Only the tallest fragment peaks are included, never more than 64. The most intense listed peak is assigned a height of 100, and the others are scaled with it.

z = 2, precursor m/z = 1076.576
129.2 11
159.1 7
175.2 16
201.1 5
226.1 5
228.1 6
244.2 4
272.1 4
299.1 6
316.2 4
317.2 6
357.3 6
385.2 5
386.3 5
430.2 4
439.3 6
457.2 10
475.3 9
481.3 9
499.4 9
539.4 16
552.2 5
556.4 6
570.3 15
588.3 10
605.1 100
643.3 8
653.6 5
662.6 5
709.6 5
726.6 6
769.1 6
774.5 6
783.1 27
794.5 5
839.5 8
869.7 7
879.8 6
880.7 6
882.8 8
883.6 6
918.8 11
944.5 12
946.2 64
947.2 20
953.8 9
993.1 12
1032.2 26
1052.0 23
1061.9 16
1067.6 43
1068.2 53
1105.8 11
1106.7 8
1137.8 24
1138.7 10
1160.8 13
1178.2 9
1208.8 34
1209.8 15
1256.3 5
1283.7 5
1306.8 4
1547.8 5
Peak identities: 175.2 (y1 +R), 556.4 (y4 +PQR), 726.6 (y6 +GL), 1208.8 (y11), 605.1 (y11^2), 662.6 (y12^2 +D), 783.1 (y15^2 +PSG), 839.5 (y16^2 +L), 918.8 (y18^2 +AS), 159.1 (b2 +AS), 317.2 (b4 +SA), 475.3 (b6 +AS), 588.3 (b7 +L), 944.5 (b11), 539.4 (y4-NH3), 1306.8 (y12-NH3), 653.6 (y12-H2O^2), 1547.8 (y15-NH3), 1032.2 (y21-H2O^2), 228.1 (b3-H2O), 299.1 (b4-H2O), 457.2 (b6-H2O), 570.3 (b7-H2O), 1067.6 (precursor-H2O^2), 1209.8 (y11 isotope)
Suggested sequence: ASSAASLPSGDLGALQGLPQRR
Probability: 0.99
PTMs: none
Elemental formula: C90H154N30O31
Theoretical neutral mass: 2151.1396 Da
Bond coverage: 9 of 21
Protein match: Rho GTPase-activating protein 23 (Arhgap23, Q69ZH9)

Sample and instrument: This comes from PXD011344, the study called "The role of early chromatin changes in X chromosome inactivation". Derived from Mus musculus. Sample details: strain: TX1072 female embryonic stem cell line or derived clone; material: embryonic stem cell nuclear extract; extract: anti-FLAG immunoprecipitation, on-bead digest. The peptides result from digestion with trypsin. Mass spectrometer Orbitrap Fusion, fragmentation HCD. Fragment masses are of low resolution, good to about 0.5 m/z.